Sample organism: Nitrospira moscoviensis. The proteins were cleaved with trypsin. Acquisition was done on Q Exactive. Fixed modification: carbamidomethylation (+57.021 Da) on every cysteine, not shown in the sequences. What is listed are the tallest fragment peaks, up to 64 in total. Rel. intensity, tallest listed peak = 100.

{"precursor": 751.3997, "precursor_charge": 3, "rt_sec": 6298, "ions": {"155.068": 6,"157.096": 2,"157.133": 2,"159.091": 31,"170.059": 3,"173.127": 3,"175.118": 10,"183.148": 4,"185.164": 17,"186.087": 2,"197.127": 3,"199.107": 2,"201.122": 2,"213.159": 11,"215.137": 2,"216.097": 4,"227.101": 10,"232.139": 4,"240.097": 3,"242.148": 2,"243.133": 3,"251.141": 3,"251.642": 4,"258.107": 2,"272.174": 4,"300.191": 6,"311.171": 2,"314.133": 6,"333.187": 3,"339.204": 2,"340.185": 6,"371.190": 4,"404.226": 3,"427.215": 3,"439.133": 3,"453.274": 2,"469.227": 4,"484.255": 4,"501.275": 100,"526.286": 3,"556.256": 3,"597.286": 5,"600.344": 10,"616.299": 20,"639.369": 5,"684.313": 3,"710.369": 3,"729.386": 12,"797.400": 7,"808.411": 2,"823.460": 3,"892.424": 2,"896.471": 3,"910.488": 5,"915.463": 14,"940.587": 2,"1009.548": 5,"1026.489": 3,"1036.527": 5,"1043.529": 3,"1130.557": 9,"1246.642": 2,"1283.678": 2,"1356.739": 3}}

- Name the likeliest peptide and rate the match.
  LVSPEIEQLLSQWIDPATGR
Conf.: 0.99
Other possibilities: n/a

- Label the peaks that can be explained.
  175.12 [y1], 232.14 [y2], 333.19 [y3], 404.23 [y4], 501.28 [y5], 251.14 [y5(2+)], 616.30 [y6], 729.39 [y7], 915.46 [y8], 1043.53 [y9], 1130.56 [y10], 1356.74 [y12], 213.16 [b2], 300.19 [b3], 526.29 [b5], 639.37 [b6], 896.47 [b8], 1009.55 [b9], 484.26 [y5-17], 1026.49 [y9-17], 185.16 [a2], 173.13 [internal LS-28], 199.11 [internal PE-28], 201.12 [internal LS], 215.14 [internal EI-28], 216.10 [internal SQ], 227.10 [internal PE], 240.10 [internal EQ-18], 242.15 [internal QL], 243.13 [internal EI], 258.11 [internal EQ], 314.13 [internal SPE], 340.19 [internal PEI], 371.19 [internal IEQ], 427.22 [internal SPEI], 469.23 [internal PEIE], 597.29 [internal PEIEQ], 710.37 [internal PEIEQL], 159.09 [imm W]

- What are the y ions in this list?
  y1, y2, y3, y4, y5, y6, y7, y8, y9, y10 and y12.

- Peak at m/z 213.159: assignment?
  The m/z 213.159 peak is b2, meaning the first 2 residues (LV), charge 1+.